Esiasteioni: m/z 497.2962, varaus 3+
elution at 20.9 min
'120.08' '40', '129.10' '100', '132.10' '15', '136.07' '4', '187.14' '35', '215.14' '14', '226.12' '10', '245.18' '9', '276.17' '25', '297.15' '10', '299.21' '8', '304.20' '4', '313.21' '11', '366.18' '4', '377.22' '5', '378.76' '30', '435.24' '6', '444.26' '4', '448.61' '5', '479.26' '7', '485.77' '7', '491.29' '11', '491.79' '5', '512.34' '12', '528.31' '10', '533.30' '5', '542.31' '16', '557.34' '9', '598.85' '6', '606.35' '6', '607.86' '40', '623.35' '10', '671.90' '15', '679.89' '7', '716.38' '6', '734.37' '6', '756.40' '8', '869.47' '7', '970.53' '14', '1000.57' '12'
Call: FKTIEDLRNKII
Confidence in the match: 0.50
Close rivals: FKTIEDLRNKIL (0.50)
These differ only by I and L, which have the same mass.
Measured neutral mass: 1488.867 Da
Annotated peaks (top candidate): y1 132.10, y2 245.18, y3++ 187.14, y6++ 378.76, y8 1000.57, y9++ 557.34, y10++ 607.86, y11++ 671.90, b2 276.17, b3 377.22, b6 734.37, b10++ 623.35, b11++ 679.89, y8-H2O++ 491.79, y10-H2O++ 598.85, p-H2O+++ 491.29, internal-TI 215.14, F immonium 120.08

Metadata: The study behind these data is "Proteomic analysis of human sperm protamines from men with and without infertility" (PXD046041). The sample was obtained from Homo sapiens. Conditions of this sample: material: sperm; extract: acid-extracted protamines, gel bands of protamine 1 and 2. Proteolytic enzyme: chymotrypsin. For these measurements the instrument was Orbitrap Fusion Lumos.